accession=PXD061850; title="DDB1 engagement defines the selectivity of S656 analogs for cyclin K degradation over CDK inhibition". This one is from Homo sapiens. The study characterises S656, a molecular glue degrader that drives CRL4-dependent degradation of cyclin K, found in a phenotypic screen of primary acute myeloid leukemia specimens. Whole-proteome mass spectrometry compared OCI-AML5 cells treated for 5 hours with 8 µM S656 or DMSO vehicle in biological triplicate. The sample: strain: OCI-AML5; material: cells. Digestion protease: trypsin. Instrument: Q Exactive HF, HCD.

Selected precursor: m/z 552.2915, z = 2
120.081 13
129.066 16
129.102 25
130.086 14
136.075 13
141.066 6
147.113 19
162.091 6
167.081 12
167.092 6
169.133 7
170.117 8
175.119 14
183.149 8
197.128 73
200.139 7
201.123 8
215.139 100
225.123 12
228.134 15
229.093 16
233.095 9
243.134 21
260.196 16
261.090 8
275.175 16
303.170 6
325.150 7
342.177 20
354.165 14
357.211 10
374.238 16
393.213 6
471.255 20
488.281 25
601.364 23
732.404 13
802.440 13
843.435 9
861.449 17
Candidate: EIEMLNNLK
How sure: 0.99
Competing matches: none
Molecular formula: C47H82N12O16S | Precursor error: -0.7 ppm | Share of listed intensity explained: 65% | Backbone bonds with an ion: 7 of 8 | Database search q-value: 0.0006 | Protein: Dedicator of cytokinesis protein 2 (DOCK2, Q92608) | Residues: 269-277 | Taxon: Homo sapiens | Order not shown by the fragments: E1-I2
Peak assignments: 215.139 (a2); 129.102 (y1-H2O); 488.281 (y4); 601.364 (y5); 243.134 (b2); 471.255 (y4-NH3); 342.177 (int. LNN); 147.113 (y1); 861.449 (y7); 260.196 (y2); 374.238 (y3); 229.093 (int. NN); 228.134 (int. LN); 130.086 (y1-NH3); 354.165 (b3-H2O); 732.404 (y6); 225.123 (b2-H2O); 357.211 (y3-NH3); 233.095 (int. EM-CO); 843.435 (y7-H2O); 261.090 (int. EM); 200.139 (int. LN-CO)